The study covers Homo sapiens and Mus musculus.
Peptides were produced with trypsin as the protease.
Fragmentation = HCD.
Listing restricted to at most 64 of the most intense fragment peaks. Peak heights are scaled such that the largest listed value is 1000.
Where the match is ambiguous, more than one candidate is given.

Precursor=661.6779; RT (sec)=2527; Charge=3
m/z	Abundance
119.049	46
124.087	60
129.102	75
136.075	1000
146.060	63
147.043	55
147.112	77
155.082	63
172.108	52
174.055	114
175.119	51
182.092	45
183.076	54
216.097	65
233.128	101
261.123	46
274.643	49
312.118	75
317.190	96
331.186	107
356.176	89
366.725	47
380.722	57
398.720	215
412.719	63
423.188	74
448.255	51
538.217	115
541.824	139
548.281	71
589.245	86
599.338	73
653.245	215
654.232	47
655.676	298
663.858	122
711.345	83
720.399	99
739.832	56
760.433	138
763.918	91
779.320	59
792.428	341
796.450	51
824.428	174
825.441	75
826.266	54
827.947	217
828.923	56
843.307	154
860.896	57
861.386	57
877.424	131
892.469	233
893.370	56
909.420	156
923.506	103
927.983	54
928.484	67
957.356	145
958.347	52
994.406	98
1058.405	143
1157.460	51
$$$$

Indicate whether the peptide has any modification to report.
No reportable modification.

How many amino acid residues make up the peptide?
A total of 19 residues.

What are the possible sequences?
QAEAGSLEDVGSGRPQLLR
ID confidence: 99%
Other contenders: none in contention

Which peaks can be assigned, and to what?
172.108,a2
175.119,y1
182.092,b2-H2O
183.076,b2-NH3
216.097,internal AGS
312.118,b3-NH3
541.824,y10++
599.338,y11++
655.676,precursor-H2O+++
663.858,y12++
720.399,y13++
763.918,y14++
792.428,y15++
827.947,y16++
892.469,y17++
927.983,y18++
928.484,y18++ 13C

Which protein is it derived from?
KN motif and ankyrin repeat domain-containing protein 4 (Kank4, Q6P9J5, Mus musculus), residues 139 to 157.